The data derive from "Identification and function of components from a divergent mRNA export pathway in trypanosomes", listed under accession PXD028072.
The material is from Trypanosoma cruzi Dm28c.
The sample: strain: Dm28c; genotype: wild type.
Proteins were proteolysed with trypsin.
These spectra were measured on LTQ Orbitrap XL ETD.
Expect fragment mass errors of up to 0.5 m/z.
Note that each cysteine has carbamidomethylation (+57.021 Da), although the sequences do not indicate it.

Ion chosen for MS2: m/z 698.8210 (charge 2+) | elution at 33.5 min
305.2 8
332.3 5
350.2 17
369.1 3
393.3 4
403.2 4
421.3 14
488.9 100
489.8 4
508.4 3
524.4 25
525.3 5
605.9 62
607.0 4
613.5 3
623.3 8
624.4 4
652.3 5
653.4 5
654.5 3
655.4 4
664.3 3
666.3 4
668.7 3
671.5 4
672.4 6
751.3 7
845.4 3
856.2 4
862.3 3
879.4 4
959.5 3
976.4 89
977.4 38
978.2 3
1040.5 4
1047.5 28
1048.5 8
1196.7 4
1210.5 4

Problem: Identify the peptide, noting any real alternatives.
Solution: SVYAPQQCMNAK
Posterior probability: 0.99

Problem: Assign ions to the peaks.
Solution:
488.9,y8^2
976.4,y8
605.9,y10^2
977.4,y8 isotope
1047.5,y9
524.4,y9^2
350.2,b3
421.3,b4
1048.5,y9 isotope
623.3,y5
751.3,y6
1210.5,y10
879.4,y7
624.4,y5 isotope
655.4,y11^2
403.2,b4-H2O
393.3,a4
862.3,y7-NH3

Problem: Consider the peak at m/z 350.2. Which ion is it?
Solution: The ion b3 gives the peak at m/z 350.2; it corresponds to the first 3 residues (SVY), charge 1+.

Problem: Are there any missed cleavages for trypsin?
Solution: No site was missed.